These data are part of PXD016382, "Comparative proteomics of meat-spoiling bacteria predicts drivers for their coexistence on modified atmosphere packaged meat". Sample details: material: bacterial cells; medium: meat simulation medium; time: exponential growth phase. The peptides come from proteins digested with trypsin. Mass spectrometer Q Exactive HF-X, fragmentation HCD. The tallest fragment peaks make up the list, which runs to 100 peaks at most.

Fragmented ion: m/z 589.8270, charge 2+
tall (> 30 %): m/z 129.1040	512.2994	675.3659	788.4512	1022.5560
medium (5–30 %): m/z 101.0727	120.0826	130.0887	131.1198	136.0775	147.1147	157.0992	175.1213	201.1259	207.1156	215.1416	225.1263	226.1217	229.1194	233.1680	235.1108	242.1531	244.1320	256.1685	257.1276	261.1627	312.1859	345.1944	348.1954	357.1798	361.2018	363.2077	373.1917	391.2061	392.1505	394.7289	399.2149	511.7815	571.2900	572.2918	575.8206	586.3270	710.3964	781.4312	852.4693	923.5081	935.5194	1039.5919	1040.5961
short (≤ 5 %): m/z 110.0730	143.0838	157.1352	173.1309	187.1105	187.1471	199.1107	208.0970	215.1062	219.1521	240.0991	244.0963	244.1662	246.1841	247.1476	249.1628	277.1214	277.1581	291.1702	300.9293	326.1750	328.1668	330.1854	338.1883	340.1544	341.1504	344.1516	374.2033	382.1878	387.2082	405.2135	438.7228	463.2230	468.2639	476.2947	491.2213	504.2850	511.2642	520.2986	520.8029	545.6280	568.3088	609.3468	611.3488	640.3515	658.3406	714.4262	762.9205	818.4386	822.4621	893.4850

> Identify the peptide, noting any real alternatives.
GVSFIYISHR
Reliability: 0.99

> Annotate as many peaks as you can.
H immonium 110.0730, F immonium 120.0826, a2 129.1040, Y immonium 136.0775, b2 157.0992, internal-IS-CO 173.1309, y1 175.1213, internal-VS 187.1105, internal-IS 201.1259, internal-SF-CO 207.1156, b3-H2O 226.1217, internal-FI-CO 233.1680, internal-SF 235.1108, b3 244.1320, internal-IY-CO 249.1628, internal-FI 261.1627, internal-IY 277.1581, internal-SFI-H2O 330.1854, y5^2 338.1883, internal-SFI 348.1954, a4 363.2077, b4-H2O 373.1917, y3-NH3 382.1878, b4 391.2061, y6^2 394.7289, y3 399.2149, y7^2 468.2639, a5 476.2947, b5 504.2850, internal-SFIY 511.2642, y8^2 511.7815, y4 512.2994, y5-NH3 658.3406, y5 675.3659, y6 788.4512, y7 935.5194, y8 1022.5560

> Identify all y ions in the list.
y1, y3, y4, y5, y6, y7 and y8.

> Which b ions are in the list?
b2, b3, b4 and b5.

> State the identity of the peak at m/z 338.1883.
m/z 338.1883 = y5^2; the last 5 residues (YISHR), charge 2+.